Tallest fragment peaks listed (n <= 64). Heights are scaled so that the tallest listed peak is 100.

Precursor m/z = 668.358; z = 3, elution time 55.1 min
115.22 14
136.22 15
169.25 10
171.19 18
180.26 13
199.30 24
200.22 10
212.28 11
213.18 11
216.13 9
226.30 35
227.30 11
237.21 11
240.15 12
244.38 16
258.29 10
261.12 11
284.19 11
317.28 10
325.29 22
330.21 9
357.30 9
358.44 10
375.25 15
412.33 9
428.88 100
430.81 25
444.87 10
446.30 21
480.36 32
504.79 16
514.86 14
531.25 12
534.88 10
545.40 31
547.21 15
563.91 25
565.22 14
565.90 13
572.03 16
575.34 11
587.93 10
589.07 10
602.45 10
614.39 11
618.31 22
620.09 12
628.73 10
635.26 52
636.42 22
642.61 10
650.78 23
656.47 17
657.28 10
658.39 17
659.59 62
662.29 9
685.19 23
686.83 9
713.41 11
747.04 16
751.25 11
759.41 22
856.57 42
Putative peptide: YTQK[Carbamyl]APQVSTPTLVEAAR
Conf.: 75%
Lower-ranked matches: [Carbamyl]-YTQKAPQVSTPTLVEAAR, probability 15%
The peaks do not settle the modification site.
Taxon: Mus musculus
Precursor neutral mass: 2002.052 Da
Matched peaks (best match):
ion	m/z
y8²⁺	428.88
b5	635.26
y8	856.57
b8²⁺	480.36
y5	545.40
b7²⁺	430.81
y13²⁺	685.19
b5-NH3	618.31
y7	759.41
y4	446.30
y6	658.39
b3-H2O	375.25
b4-NH3	547.21
a2	237.21
y3	317.28

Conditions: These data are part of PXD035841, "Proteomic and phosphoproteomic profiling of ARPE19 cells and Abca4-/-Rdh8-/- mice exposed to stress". The study covers Homo sapiens and Mus musculus. Experimental condition: genotype: Abca4-/-Rdh8-/- double knockout; material: retina. The peptides come from proteins digested with trypsin. The spectra come from Orbitrap Fusion Lumos, and fragmentation was by HCD. Fragment masses are of low resolution, good to about 0.5 m/z.